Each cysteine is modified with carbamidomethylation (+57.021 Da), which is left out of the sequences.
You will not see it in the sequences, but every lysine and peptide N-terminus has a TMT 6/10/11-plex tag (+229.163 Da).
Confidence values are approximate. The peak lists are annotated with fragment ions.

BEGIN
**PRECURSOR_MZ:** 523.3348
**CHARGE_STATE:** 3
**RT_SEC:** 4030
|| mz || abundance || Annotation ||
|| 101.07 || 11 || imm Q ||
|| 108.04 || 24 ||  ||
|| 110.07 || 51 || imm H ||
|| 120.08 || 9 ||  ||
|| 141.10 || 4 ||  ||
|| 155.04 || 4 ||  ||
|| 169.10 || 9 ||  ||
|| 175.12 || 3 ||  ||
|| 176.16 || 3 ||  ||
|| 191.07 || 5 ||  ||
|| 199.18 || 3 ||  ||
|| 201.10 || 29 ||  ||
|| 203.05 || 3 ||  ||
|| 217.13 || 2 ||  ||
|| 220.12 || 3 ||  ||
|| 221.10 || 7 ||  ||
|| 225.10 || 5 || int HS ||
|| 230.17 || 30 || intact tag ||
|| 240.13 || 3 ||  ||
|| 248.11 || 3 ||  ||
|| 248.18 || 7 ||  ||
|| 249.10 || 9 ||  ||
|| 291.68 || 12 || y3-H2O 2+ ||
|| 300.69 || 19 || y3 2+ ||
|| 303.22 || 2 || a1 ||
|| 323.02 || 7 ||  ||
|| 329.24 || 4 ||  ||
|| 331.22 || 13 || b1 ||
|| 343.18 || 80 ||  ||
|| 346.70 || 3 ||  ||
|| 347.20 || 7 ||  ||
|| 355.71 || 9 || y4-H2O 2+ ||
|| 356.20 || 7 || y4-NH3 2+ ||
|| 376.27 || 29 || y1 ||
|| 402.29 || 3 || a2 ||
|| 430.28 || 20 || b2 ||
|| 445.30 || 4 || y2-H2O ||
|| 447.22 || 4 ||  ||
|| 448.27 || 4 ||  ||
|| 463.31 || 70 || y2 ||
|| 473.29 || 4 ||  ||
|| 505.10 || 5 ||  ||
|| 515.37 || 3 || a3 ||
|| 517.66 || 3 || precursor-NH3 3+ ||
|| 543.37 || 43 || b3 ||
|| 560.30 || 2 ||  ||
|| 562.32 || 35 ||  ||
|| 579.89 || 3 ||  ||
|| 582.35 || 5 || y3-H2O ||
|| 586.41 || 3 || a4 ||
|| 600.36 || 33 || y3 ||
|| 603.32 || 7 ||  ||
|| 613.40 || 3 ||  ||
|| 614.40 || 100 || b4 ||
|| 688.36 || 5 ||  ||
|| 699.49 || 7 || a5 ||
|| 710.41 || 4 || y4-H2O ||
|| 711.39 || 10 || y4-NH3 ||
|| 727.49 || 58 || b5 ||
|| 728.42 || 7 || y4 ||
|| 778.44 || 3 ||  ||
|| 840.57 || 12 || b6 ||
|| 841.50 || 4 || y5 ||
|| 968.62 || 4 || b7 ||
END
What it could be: {"TVLALIQHSK": "99%"}
Modifications: only the fixed ones; Error: -2.4 ppm; Explained intensity: 66%; Bond coverage: 9 of 9; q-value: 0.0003; From protein: 2'-5'-oligoadenylate synthase 3 (Oas3, Q8VI93); Species: Mus musculus; Residues the ladder does not order: none

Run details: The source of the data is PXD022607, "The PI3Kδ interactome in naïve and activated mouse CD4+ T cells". Species sampled: Mus musculus. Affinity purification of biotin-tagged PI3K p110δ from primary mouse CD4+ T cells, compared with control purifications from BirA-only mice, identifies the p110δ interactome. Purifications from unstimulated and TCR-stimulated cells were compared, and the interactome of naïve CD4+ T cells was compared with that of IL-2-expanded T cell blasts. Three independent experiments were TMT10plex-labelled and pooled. Recorded for this sample: material: CD4+ T cell blasts; extract: streptavidin affinity purification; mixed: p110δ-AviTag vs control pull-down, unstimulated vs TCR-stimulated. Digestion was done with trypsin. The spectra come from Q Exactive Plus, and fragmentation was by HCD.